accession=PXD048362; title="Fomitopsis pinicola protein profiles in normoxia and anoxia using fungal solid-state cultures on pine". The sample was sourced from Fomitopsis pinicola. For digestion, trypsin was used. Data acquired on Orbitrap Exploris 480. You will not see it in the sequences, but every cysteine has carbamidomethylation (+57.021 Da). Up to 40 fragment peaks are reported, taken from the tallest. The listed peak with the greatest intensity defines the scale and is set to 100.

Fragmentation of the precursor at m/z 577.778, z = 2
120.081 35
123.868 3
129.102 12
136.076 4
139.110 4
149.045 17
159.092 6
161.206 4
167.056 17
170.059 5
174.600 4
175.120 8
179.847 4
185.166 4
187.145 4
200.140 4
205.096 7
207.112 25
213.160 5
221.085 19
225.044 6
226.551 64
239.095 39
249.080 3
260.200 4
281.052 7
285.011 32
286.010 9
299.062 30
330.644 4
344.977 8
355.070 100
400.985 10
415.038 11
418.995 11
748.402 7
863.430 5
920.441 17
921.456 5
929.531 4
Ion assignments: 175.120 is y1; 748.402 is y6; 863.430 is y7; 920.441 is y8; 207.112 is a2; 120.081 is imm F
Putative peptide: SFGDSPLEFR
Match probability: 90%
Could also be: none close
Molecular formula: C52H75N13O17 | Explained intensity: 17% | Bonds covered: 4 of 9 | Residues the ladder does not order: S1-F2, S5-F9